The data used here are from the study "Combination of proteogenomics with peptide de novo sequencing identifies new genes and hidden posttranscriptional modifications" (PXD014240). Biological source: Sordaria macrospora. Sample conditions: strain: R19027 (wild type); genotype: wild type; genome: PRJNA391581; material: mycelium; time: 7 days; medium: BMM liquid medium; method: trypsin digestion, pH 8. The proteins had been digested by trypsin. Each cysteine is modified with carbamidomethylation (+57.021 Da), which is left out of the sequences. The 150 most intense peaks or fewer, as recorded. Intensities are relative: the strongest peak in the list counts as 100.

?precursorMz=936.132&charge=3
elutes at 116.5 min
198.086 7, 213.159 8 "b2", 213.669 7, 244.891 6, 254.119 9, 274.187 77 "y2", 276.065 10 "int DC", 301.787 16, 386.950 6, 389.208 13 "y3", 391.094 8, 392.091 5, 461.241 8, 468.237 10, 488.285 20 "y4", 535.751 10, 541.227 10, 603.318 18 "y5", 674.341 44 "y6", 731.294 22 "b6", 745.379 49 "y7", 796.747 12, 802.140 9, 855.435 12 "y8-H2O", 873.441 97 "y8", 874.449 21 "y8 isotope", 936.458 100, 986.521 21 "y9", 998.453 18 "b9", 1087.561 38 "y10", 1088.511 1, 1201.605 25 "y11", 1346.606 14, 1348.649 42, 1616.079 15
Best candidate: LVDCDQPGIAEFLFNTIQAADVDVR (0.99)
Modified residues: only the fixed ones
Elemental formula: C123H192N32O41S
Theoretical neutral mass: 2805.3643 Da
Matched intensity: 63%
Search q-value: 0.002
Protein's organism: Sordaria macrospora
Measured neutral mass: 2805.374 Da
Stretches of unproven order: L1-V2, D3-Q6, P7-I9, A10-F14, V24-R25